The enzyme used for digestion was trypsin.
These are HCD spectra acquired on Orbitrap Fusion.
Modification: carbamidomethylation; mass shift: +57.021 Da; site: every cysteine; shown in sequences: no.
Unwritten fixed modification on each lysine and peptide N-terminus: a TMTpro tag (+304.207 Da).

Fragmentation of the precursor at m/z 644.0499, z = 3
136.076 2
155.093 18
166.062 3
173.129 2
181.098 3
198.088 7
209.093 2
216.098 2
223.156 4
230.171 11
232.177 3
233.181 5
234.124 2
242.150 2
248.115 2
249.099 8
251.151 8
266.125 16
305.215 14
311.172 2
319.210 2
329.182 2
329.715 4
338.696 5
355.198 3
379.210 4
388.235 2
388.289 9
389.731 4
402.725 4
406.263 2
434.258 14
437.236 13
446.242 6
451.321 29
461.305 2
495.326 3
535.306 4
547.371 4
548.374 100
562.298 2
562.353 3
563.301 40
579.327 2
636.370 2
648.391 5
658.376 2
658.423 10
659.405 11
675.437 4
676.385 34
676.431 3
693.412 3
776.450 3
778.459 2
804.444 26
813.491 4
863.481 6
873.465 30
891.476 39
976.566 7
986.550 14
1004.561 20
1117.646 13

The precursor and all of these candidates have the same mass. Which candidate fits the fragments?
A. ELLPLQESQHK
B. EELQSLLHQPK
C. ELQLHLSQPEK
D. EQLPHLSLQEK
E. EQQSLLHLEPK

The answer is B.

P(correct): 0.99
What each peak is: 451.321 = y1; 548.374 = y2; 676.431 = y3; 813.491 = y4; 434.258 = b1; 563.301 = b2; 676.385 = b3; 804.444 = b4; 891.476 = b5; 1004.561 = b6; 1117.646 = b7; 658.423 = y3-H2O; 659.405 = y3-NH3; 658.376 = b3-H2O; 873.465 = b5-H2O; 986.550 = b6-H2O; 406.263 = a1; 535.306 = a2; 648.391 = a3; 776.450 = a4; 863.481 = a5; 976.566 = a6; 198.088 = int(QS-H2O); 216.098 = int(QS); 223.156 = int(LH-CO); 242.150 = int(LQ); 251.151 = int(LH); 266.125 = int(HQ); 311.172 = int(LQS-H2O); 329.182 = int(LQS); 379.210 = int(LHQ); 305.215 = intact tag